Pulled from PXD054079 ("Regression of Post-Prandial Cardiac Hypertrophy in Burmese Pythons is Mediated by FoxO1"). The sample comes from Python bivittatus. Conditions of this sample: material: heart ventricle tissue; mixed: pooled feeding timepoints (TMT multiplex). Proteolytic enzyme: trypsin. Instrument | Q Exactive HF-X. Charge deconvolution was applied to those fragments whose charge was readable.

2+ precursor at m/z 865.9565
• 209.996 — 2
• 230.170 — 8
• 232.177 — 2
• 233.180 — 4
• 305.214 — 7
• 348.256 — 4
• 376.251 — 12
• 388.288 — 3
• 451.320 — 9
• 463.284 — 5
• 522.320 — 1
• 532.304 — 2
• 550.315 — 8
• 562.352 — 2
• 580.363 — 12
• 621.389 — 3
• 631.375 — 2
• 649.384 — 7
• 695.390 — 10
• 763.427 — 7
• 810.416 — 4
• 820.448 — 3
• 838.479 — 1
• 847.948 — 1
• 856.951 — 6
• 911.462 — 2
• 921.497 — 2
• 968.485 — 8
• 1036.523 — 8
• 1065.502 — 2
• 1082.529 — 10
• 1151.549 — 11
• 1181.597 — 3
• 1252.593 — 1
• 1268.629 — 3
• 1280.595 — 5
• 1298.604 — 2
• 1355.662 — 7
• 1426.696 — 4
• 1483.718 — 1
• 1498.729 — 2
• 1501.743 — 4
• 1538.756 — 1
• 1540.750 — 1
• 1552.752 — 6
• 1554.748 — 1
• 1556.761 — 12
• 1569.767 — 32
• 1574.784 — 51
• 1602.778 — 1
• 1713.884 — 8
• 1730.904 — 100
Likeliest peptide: [TMTpro]-ASSVNGTDDEK[TMTpro] - 0.99
Formula: C59[13C]14H121N15[15N]4O28
Monoisotopic mass: 1729.8980 Da
Error: +0.3 ppm
Share of listed intensity explained: 64%
Protein match: Homer protein homolog 2 (HOMER2, A0A9F5J372)
Protein's organism: Python bivittatus
Residues the ladder does not order: none
Peak identities: cleaved tag at 305.214, a1 at 348.256, b1 at 376.251, y1 at 451.320, b2 at 463.284, a3 at 522.320, b3-H2O at 532.304, b3 at 550.315, y2-H2O at 562.352, y2 at 580.363, a4 at 621.389, b4-H2O at 631.375, b4 at 649.384, y3 at 695.390, b5 at 763.427, y4 at 810.416, b6 at 820.448, p-H2O++ at 856.951, y5 at 911.462, b7 at 921.497, y6 at 968.485, b8 at 1036.523, y7-NH3 at 1065.502, y7 at 1082.529, b9 at 1151.549, y8 at 1181.597, a10 at 1252.593, y9 at 1268.629, b10 at 1280.595, y10 at 1355.662, p at 1730.904